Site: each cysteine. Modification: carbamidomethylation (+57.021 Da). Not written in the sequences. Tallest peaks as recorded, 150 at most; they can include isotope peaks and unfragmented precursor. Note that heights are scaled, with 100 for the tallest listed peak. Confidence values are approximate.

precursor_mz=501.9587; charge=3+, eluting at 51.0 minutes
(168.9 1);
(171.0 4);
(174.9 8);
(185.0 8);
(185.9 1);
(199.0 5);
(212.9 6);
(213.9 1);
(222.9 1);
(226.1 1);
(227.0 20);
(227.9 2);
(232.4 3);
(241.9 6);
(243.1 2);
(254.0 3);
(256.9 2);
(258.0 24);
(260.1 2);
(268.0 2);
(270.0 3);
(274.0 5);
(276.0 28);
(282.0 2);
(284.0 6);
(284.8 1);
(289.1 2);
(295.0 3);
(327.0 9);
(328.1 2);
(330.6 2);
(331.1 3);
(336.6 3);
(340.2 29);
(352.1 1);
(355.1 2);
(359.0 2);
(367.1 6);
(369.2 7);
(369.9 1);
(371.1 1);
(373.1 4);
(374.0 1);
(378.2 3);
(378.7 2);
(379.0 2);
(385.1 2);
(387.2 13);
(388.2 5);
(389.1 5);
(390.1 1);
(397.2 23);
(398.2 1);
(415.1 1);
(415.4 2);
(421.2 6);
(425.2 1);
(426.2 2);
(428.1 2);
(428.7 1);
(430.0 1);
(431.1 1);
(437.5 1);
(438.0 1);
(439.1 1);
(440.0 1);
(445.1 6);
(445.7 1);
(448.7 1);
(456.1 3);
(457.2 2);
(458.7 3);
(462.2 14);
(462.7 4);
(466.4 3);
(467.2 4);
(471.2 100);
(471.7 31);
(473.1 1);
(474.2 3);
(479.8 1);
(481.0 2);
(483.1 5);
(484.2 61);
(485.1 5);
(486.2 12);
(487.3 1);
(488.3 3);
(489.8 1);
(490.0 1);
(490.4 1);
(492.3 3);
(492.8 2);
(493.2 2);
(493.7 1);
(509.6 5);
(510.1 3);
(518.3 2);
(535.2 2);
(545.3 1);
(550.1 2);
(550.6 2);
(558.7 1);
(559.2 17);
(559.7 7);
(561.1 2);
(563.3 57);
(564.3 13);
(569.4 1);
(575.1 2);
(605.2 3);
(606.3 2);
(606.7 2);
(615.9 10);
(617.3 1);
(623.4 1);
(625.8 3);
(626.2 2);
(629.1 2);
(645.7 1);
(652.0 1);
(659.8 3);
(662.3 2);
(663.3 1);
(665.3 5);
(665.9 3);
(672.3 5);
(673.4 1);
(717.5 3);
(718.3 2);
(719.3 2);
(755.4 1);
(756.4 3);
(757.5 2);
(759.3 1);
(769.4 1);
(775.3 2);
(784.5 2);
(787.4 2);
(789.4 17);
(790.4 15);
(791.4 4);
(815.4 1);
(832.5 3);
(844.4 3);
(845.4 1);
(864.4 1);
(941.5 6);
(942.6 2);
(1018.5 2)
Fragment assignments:
m/z 174.9: y_1
m/z 274.0: y_2
m/z 387.2: y_3
m/z 486.2: y_4
m/z 672.3: y_6
m/z 844.4: y_8
m/z 471.2: y_9^2
m/z 625.8: y_12^2
m/z 254.0: b_2
m/z 367.1: b_3
m/z 563.3: b_5
m/z 832.5: b_8
m/z 445.1: b_9^2
m/z 509.6: b_10^2
m/z 559.2: b_11^2
m/z 615.9: b_12^2
m/z 369.2: y_3-H2O
m/z 462.2: y_9-H2O^2
m/z 487.3: y_4 iso1
m/z 564.3: b_5 iso1
m/z 673.4: y_6 iso1
m/z 845.4: y_8 iso1
What it could be:
#1 RPLPVPGDGEVLVR [firm, 99%]
Elemental formula: C67H114N20O19
Monoisotopic mass: 1502.8569 Da
Mass error: -1.8 ppm
Backbone bonds with an ion: 10 of 13
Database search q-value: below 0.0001
Order not shown by the fragments: R1-P2, P4-V5, G7-D8

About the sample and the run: Taxonomy: Rhizobium cf. leguminosarum. Sample details: material: whole cell lysate; treatment: sulfoquinovose. Digest: trypsin. The peptide ions were fragmented by CID; the mass spectrometer was LTQ Orbitrap Elite. Low-resolution MS/MS; allow 0.5 m/z on fragment masses.